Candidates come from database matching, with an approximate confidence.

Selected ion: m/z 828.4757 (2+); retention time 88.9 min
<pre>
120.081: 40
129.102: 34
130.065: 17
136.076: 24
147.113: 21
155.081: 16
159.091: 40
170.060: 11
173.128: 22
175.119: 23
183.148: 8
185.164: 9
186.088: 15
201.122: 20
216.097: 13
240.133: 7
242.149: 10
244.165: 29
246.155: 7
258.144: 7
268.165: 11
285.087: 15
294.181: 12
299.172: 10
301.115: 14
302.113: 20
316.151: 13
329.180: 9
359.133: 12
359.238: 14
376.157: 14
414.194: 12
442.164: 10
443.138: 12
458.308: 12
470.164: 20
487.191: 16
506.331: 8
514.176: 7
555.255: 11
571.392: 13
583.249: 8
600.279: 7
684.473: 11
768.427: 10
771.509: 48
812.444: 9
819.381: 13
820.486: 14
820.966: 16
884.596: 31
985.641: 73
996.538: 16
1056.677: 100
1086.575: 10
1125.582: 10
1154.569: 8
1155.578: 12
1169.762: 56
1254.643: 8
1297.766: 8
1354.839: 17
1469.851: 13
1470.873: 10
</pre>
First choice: WDGQLATLSILVLAR (prob. 0.99)
Modifications: none
Calculated mass: 1654.9406 Da
Measured neutral mass: 1654.937 Da
Peak assignments:
175.119 → y1
246.155 → y2
359.238 → y3
458.308 → y4
571.392 → y5
684.473 → y6
771.509 → y7
884.596 → y8
985.641 → y9
1056.677 → y10
1169.762 → y11
1354.839 → y13
1469.851 → y14
302.113 → b2
359.133 → b3
487.191 → b4
600.279 → b5
470.164 → b4-NH3
583.249 → b5-NH3
173.128 → internal LS-CO
186.088 → internal GQ
201.122 → internal LS
242.149 → internal QL
299.172 → internal GQL
301.115 → internal DGQ
159.091 → imm. W
Likely co-fragmented peptide: QSEDAEDIFDVLFK (2+), giving y1 147.113, b2 216.097, y2 294.181, y4 506.331, y6 768.427, y8 996.538, y9 1125.582

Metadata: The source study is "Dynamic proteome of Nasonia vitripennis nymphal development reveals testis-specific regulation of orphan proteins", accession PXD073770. The sample was sourced from Nasonia vitripennis. Proteolysis was carried out with trypsin. Analysis was carried out on Q Exactive HF.